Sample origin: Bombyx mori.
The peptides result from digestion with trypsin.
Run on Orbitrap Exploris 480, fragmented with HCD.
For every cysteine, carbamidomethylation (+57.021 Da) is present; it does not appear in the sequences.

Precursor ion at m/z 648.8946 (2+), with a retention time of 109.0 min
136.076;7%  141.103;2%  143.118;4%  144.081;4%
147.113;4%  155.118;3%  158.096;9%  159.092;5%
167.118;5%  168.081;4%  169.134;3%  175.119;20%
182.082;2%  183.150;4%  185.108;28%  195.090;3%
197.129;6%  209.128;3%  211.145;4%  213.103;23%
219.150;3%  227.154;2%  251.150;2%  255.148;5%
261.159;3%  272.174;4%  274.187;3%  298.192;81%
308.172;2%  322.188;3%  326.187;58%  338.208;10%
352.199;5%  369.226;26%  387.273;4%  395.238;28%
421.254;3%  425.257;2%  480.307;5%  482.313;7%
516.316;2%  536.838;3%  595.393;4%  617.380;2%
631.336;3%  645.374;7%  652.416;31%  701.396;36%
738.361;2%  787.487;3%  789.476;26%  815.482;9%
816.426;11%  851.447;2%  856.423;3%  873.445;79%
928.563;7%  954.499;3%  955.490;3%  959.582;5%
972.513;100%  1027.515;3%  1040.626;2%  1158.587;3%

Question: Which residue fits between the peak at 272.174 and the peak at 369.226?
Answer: Measured gap 97.052 versus residue mass 97.053: a match to proline (P).

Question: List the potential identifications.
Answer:
#1 (pyro)-QLLGIHGLLPPR [almost certain]

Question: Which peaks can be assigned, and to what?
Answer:
175.119 y1
272.174 y2
369.226 y3
482.313 y4
595.393 y5
652.416 y6
789.476 y7
395.238 y7^2
959.582 y9
536.838 y10^2
338.208 b3
645.374 b6
815.482 b8
928.563 b9
255.148 y2-NH3
352.199 y3-NH3
197.129 a2
617.380 a6
787.487 a8
308.172 internal GIH
421.254 internal LGIH

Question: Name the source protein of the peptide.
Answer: Malic enzyme (100101182, A0A8R2GBT1), residues 110 to 121.

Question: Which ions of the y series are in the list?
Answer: y1, y2, y3, y4, y5, y6, y7, y9 and y10.